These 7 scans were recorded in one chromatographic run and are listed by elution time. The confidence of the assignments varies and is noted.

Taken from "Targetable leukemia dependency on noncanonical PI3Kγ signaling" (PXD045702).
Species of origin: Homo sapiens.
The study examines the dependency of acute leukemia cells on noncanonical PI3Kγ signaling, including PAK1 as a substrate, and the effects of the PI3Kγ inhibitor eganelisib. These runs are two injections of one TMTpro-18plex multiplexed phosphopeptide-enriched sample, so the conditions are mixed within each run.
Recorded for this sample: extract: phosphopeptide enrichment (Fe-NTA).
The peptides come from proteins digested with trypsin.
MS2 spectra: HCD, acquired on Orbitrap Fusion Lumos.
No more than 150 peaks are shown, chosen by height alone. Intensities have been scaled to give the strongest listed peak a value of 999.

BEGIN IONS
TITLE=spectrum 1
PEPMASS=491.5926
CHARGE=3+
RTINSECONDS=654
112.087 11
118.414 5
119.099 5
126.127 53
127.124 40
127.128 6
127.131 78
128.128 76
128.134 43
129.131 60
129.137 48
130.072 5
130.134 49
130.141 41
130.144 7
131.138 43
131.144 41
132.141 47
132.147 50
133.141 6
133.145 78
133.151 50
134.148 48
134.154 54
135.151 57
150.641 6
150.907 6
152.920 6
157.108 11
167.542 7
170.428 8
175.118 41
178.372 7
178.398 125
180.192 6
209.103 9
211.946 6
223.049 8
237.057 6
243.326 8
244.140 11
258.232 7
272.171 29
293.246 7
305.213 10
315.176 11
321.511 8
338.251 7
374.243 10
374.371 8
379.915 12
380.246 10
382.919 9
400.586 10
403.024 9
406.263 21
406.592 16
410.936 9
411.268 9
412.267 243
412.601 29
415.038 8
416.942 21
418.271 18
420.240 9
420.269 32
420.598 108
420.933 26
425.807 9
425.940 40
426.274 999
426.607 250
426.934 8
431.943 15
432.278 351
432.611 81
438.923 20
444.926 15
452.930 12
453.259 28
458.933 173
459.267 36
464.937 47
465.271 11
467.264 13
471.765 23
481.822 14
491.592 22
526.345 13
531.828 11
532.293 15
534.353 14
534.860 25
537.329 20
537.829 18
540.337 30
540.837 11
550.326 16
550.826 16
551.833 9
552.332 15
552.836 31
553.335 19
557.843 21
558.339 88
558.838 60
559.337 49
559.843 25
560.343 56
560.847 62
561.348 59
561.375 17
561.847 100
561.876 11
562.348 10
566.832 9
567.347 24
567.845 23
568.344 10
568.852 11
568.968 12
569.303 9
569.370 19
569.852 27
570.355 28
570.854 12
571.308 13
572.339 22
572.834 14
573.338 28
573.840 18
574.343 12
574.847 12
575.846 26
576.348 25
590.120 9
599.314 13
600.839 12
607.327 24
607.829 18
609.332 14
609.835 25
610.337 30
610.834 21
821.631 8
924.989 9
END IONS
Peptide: none found

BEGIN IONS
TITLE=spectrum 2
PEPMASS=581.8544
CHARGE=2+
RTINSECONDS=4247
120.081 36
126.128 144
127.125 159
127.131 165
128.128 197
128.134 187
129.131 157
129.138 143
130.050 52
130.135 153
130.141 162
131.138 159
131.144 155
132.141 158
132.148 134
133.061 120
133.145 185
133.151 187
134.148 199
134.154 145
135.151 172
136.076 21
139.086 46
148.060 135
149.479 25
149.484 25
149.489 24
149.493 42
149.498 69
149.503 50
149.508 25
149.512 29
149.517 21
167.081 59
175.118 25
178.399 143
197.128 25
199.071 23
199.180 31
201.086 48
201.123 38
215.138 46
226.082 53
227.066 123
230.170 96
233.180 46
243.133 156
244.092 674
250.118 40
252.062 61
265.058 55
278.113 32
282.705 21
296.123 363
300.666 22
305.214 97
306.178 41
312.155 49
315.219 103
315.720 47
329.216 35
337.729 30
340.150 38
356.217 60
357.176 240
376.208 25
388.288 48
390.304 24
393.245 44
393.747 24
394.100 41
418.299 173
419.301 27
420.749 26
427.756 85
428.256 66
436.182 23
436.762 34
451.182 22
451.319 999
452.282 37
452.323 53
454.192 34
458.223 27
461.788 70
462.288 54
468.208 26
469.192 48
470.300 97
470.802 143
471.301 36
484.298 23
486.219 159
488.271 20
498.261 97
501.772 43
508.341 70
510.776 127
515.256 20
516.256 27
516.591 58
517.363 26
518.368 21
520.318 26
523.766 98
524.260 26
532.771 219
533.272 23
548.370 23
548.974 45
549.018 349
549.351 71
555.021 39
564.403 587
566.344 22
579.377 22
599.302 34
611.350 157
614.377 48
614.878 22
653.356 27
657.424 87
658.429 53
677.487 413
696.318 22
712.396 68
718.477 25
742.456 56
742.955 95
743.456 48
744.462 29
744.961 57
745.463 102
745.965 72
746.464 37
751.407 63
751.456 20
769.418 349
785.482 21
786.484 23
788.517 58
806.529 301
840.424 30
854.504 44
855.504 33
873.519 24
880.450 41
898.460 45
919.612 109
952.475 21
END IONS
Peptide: [+42.0106]-ADSGLLLK[+304.2071], doubtful
Labelled peaks: 451.32 y1 | 564.40 y2 | 677.49 y3 | 486.22 b5 | 599.30 b6 | 468.21 b5-18 | 201.09 a2 | 458.22 a5 | 305.21 intact tag | 126.13 reporter ion | 127.13 reporter ion | 127.13 reporter ion | 128.13 reporter ion | 128.13 reporter ion | 129.13 reporter ion | 129.14 reporter ion | 130.14 reporter ion | 130.14 reporter ion | 131.14 reporter ion | 131.14 reporter ion | 132.14 reporter ion | 132.15 reporter ion | 133.15 reporter ion | 133.15 reporter ion | 134.15 reporter ion | 134.15 reporter ion | 135.15 reporter ion | 452.32 y1 iso1

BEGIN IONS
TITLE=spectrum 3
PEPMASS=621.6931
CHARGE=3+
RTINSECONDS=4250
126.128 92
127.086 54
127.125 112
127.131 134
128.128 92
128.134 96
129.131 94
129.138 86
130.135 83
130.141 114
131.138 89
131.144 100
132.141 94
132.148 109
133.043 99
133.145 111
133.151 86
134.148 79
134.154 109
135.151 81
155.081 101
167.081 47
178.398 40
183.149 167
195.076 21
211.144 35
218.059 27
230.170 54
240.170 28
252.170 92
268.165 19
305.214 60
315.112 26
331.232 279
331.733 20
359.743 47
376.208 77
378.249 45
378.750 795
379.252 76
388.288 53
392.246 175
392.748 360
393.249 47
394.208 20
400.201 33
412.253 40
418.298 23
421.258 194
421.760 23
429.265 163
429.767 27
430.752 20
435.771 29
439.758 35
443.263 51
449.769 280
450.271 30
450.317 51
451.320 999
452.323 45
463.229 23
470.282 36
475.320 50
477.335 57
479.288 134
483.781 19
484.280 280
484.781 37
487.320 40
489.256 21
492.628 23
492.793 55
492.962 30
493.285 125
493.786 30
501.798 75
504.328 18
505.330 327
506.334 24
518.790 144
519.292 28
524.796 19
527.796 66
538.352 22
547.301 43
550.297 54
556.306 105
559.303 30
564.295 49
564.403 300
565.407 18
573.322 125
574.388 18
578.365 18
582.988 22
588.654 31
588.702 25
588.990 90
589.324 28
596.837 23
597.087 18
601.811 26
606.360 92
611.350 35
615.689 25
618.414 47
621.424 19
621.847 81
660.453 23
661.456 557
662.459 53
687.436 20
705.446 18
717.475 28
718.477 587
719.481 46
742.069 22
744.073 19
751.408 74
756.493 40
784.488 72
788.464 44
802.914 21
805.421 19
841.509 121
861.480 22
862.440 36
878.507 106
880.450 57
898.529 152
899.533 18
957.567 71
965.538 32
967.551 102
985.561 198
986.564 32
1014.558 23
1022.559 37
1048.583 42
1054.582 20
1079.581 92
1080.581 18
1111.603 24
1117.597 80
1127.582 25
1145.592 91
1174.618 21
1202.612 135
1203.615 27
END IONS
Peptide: unassigned

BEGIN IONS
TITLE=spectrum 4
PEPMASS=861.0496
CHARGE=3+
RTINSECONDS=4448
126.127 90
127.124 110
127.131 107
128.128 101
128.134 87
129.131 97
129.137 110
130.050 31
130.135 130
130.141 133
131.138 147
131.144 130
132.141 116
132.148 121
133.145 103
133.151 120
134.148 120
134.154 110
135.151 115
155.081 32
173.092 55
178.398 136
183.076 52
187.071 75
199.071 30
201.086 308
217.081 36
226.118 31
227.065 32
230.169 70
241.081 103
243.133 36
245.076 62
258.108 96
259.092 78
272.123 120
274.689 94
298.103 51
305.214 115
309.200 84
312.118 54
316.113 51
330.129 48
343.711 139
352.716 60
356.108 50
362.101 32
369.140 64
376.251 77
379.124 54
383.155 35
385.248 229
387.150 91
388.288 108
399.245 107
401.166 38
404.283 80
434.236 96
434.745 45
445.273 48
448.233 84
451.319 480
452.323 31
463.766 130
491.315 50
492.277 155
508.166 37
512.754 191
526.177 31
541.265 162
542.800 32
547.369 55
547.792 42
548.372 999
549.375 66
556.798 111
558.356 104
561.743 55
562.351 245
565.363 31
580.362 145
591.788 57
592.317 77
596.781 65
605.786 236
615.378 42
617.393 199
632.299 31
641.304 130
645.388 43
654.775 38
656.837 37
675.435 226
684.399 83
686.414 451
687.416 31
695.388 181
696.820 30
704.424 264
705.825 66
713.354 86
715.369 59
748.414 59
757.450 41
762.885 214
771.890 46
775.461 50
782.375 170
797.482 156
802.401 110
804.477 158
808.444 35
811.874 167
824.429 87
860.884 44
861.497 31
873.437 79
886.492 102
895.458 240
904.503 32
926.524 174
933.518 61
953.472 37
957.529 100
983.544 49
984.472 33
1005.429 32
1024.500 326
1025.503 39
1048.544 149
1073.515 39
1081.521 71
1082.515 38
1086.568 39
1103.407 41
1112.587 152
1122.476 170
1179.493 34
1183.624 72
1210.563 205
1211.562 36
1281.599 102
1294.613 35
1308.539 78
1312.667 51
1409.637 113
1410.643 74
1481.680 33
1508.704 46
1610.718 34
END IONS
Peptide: [+304.2071]-EEEEEYEEEGEEEGEK[+304.2071], doubtful
Labelled peaks: 451.32 y1 | 580.36 y2 | 895.46 y5 | 448.23 y5^2 | 1024.50 y6 | 512.75 y6^2 | 1081.52 y7 | 541.27 y7^2 | 1210.56 y8 | 605.79 y8^2 | 562.35 y2-18 | 748.41 y4-18 | 596.78 y8-18^2 | 298.10 internal EEG-18 | 316.11 internal EEG | 305.21 intact tag | 126.13 reporter ion | 127.12 reporter ion | 127.13 reporter ion | 128.13 reporter ion | 128.13 reporter ion | 129.13 reporter ion | 129.14 reporter ion | 130.14 reporter ion | 130.14 reporter ion | 131.14 reporter ion | 131.14 reporter ion | 132.14 reporter ion | 132.15 reporter ion | 133.15 reporter ion | 133.15 reporter ion | 134.15 reporter ion | 134.15 reporter ion | 135.15 reporter ion | 452.32 y1 iso1 | 1025.50 y6 iso1 | 1082.52 y7 iso1 | 1211.56 y8 iso1

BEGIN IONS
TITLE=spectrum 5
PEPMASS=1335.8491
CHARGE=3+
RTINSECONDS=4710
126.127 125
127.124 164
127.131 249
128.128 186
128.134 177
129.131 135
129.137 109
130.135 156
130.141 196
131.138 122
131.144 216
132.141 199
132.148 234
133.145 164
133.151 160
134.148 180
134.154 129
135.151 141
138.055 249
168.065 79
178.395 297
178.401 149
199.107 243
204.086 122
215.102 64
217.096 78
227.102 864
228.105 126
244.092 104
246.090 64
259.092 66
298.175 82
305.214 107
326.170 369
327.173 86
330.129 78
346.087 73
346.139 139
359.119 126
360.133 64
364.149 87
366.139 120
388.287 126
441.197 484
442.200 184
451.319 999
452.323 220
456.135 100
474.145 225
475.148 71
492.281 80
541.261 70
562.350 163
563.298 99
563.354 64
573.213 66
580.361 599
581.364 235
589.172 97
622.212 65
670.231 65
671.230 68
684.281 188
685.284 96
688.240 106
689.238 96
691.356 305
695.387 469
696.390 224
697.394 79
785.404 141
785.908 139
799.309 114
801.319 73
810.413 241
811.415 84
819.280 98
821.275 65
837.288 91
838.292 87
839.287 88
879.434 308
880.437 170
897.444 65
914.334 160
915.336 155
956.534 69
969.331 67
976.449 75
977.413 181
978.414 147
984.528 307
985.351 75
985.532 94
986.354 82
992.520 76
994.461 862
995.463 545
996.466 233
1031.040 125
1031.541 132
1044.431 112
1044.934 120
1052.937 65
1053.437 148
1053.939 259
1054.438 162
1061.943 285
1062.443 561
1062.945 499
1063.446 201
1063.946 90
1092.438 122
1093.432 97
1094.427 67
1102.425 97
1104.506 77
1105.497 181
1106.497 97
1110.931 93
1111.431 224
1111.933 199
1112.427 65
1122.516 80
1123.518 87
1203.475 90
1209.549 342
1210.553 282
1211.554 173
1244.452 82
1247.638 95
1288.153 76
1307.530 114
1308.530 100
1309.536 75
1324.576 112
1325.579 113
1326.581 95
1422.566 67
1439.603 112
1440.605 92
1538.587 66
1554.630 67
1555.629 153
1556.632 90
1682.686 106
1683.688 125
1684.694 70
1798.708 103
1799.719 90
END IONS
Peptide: no peptide assigned

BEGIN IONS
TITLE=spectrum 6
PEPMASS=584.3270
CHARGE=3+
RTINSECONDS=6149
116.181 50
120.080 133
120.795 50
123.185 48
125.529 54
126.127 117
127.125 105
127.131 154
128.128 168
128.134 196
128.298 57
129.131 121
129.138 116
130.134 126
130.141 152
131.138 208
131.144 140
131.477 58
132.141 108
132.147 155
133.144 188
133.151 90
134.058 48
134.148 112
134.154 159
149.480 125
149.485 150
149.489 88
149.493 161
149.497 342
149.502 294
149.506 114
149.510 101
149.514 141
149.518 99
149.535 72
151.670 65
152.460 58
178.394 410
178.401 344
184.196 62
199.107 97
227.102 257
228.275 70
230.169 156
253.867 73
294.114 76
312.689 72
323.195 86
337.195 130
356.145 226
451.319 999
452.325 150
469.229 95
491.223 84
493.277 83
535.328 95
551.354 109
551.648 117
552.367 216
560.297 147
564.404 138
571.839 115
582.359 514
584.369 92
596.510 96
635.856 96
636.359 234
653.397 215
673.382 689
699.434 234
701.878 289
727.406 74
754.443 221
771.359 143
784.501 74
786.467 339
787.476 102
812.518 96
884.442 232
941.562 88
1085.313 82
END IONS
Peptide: [+304.2071]-ADS[+79.9663]LLLTAMK[+304.2071], confident
Labelled peaks: 451.32 y1 | 582.36 y2 | 653.40 y3 | 754.44 y4 | 771.36 b4 | 884.44 b5 | 560.30 b3-98 | 673.38 b4-98 | 786.47 b5-98 | 126.13 reporter ion | 127.13 reporter ion | 127.13 reporter ion | 128.13 reporter ion | 128.13 reporter ion | 129.13 reporter ion | 129.14 reporter ion | 130.13 reporter ion | 130.14 reporter ion | 131.14 reporter ion | 131.14 reporter ion | 132.14 reporter ion | 132.15 reporter ion | 133.14 reporter ion | 133.15 reporter ion | 134.15 reporter ion | 134.15 reporter ion | 452.33 y1 iso1 | 787.48 b5-98 iso1

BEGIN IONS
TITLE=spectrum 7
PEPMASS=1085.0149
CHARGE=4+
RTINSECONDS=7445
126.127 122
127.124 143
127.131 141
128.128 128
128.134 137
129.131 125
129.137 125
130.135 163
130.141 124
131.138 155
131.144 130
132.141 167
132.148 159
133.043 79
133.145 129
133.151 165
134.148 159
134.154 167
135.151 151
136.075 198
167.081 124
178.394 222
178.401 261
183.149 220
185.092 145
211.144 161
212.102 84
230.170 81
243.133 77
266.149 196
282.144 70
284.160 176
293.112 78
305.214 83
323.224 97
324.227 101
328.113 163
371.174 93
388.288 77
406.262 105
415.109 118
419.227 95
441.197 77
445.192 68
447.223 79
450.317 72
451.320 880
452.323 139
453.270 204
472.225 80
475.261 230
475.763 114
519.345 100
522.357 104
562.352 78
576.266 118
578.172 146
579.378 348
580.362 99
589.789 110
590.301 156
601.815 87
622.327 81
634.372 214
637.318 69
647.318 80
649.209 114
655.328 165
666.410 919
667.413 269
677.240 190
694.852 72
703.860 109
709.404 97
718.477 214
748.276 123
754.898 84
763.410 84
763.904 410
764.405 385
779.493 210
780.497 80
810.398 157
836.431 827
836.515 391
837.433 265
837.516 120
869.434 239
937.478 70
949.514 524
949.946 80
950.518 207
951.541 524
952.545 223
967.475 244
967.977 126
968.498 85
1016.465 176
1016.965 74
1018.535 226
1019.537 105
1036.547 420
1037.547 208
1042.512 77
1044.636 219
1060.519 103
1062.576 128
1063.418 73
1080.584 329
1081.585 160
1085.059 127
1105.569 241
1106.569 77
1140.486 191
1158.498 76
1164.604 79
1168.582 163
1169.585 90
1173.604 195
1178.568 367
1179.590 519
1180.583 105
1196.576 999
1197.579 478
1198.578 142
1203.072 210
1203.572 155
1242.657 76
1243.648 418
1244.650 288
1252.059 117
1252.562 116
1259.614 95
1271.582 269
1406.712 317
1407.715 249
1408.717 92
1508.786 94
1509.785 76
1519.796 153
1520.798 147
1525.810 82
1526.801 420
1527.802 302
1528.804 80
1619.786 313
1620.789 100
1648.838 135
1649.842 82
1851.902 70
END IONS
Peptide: [+304.2071]-QDES[+79.9663]NTVIC[+57.0215]QDSTVTSDLLQVPDDLPNVC[+57.0215]EEK[+304.2071], fairly confident; or [+304.2071]-QDESNT[+79.9663]VIC[+57.0215]QDSTVTSDLLQVPDDLPNVC[+57.0215]EEK[+304.2071], doubtful
Positional isomers that this scan does not fully resolve.
Labelled peaks (first sequence): 451.32 y1 | 580.36 y2 | 709.40 y3 | 869.43 y4 | 968.50 y5 | 1179.59 y7 | 590.30 y7^2 | 1619.79 y11 | 810.40 y11^2 | 1158.50 b7 | 1271.58 b8 | 562.35 y2-18 | 1140.49 b7-18 | 1173.60 b8-98 | 1060.52 precursor-98^4 | 133.04 immonium C(cam) | 305.21 intact tag | 126.13 reporter ion | 127.12 reporter ion | 127.13 reporter ion | 128.13 reporter ion | 128.13 reporter ion | 129.13 reporter ion | 129.14 reporter ion | 130.14 reporter ion | 130.14 reporter ion | 131.14 reporter ion | 131.14 reporter ion | 132.14 reporter ion | 132.15 reporter ion | 133.15 reporter ion | 133.15 reporter ion | 134.15 reporter ion | 134.15 reporter ion | 135.15 reporter ion | 452.32 y1 iso1 | 1180.58 y7 iso1 | 1620.79 y11 iso1